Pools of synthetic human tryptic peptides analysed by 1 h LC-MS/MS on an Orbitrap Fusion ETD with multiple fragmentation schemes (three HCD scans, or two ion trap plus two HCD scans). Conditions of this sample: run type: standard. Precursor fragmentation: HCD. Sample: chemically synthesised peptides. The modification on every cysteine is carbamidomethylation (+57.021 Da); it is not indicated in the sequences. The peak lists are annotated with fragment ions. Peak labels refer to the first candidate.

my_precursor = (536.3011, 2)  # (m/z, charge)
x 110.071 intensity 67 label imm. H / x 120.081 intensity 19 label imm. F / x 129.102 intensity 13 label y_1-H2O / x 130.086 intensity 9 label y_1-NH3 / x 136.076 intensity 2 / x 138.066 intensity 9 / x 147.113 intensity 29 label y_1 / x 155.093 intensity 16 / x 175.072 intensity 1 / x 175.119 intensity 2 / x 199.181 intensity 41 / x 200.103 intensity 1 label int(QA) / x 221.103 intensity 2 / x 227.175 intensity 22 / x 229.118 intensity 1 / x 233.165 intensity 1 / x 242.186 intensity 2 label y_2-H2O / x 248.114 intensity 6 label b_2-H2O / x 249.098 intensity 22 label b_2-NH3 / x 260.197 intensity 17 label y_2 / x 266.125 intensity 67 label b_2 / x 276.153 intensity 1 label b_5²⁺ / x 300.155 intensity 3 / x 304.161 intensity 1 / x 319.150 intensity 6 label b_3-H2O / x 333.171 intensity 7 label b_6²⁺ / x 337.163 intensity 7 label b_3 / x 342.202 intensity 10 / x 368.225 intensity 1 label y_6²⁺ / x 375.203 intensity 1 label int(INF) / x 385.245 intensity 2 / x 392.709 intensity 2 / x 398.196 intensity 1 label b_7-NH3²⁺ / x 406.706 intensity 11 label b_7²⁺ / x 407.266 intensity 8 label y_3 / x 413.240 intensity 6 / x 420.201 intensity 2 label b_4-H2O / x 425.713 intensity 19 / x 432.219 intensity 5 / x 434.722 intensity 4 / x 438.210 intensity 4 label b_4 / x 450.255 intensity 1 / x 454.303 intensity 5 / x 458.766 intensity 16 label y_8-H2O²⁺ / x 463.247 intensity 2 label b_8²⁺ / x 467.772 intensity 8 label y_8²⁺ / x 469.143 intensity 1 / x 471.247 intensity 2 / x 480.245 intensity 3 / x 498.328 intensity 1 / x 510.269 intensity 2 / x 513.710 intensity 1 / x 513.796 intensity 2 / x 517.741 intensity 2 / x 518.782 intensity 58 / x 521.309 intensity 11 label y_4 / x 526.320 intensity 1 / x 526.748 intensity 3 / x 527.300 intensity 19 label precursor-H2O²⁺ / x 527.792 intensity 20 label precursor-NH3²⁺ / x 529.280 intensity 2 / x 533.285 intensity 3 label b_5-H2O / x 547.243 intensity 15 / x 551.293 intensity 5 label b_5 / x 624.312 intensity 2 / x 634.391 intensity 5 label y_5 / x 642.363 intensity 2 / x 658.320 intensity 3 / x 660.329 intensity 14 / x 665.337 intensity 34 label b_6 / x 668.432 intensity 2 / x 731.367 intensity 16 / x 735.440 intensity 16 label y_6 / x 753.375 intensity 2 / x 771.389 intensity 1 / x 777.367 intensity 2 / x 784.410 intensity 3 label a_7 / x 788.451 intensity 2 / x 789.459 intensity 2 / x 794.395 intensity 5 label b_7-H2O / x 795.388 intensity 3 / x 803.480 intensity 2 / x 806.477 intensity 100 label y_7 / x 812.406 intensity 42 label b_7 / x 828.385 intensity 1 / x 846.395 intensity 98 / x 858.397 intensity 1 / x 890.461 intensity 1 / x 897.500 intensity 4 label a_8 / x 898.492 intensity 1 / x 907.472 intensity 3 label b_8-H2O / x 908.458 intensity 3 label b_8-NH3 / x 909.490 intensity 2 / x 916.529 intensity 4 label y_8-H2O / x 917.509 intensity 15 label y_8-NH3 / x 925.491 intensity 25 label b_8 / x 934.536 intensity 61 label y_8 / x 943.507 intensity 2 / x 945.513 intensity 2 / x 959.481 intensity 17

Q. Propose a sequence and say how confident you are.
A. HQATINFLK
Conf.: 99%
Probable co-eluting peptide: ILDALDQER/2 at m/z 536.79, with y_1 175.12, b_2 227.18, y_2 304.16, b_3 342.20, b_4 413.24, y_3 432.22, b_5 526.32, y_5 660.33, y_6 731.37, y_7 846.40, y_8 959.48